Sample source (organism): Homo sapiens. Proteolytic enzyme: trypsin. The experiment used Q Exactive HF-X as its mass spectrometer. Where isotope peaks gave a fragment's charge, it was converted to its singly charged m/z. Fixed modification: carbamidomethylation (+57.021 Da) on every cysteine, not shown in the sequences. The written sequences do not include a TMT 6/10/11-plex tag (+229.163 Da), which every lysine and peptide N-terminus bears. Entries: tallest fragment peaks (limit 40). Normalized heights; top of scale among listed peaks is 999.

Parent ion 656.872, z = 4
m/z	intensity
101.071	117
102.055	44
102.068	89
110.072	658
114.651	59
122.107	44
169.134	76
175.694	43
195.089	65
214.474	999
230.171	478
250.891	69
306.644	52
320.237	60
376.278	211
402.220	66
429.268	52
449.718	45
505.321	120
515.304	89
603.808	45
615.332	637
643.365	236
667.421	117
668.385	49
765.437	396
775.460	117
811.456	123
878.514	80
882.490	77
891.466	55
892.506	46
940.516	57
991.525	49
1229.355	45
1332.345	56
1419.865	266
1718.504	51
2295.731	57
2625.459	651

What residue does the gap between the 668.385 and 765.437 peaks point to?
The step is 97.052; proline (P) has residue mass 97.053 and matches it.

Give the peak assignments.
y1	376.278
y2	505.321
y3	668.385
y4	765.437
y5	878.514
y8	1419.865
b2	429.268
b4	615.332
b6	811.456
b7	882.490
int(GH)	195.089
imm(Q)	101.071
imm(E)	102.055
imm(H)	110.072
whole tag	230.171

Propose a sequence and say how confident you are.
AQGEPVAGHESPKIPYEK - near certain

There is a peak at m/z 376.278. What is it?
The signal at m/z 376.278 is annotated y1: the last residue (K), charge 1+.

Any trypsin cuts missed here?
Missed after K13; count 1.

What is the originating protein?
Protein transport protein Sec31A (SEC31A, O94979), residues 789 to 806.

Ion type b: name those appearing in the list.
b2, b4, b6 and b7.